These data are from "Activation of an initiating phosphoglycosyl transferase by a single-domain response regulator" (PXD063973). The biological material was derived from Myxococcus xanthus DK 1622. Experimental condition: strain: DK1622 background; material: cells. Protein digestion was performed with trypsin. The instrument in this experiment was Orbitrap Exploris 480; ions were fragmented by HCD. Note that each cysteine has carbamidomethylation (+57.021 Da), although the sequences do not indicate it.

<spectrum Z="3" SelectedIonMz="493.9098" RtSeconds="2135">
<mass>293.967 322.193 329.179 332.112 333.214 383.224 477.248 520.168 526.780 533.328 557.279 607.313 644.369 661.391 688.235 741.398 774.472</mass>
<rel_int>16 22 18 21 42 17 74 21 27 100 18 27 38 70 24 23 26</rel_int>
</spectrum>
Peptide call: DESMGWLQSIVSK
How sure: 99%
Other candidates: none
Mods: none
Calculated monoisotopic mass: 1478.7075 Da
Error: +0.0 ppm
Intensity explained: 62%
Backbone bonds with an ion: 6 of 12
Protein: NADH-quinone oxidoreductase subunit B (nuoB, Q1D8S3)
Taxon: Myxococcus xanthus
Order not fixed by the main ion series: D1-S3, M4-G5, S9-I10, V11-K13
Fragment matches: [(533.328, "y5+"), (661.391, "y6+"), (333.214, "y3+"), (644.369, "y6-NH3+"), (774.472, "y7+"), (688.235, "b6-H2O+"), (322.193, "y6-H2O++"), (520.168, "b5+"), (332.112, "b3+")]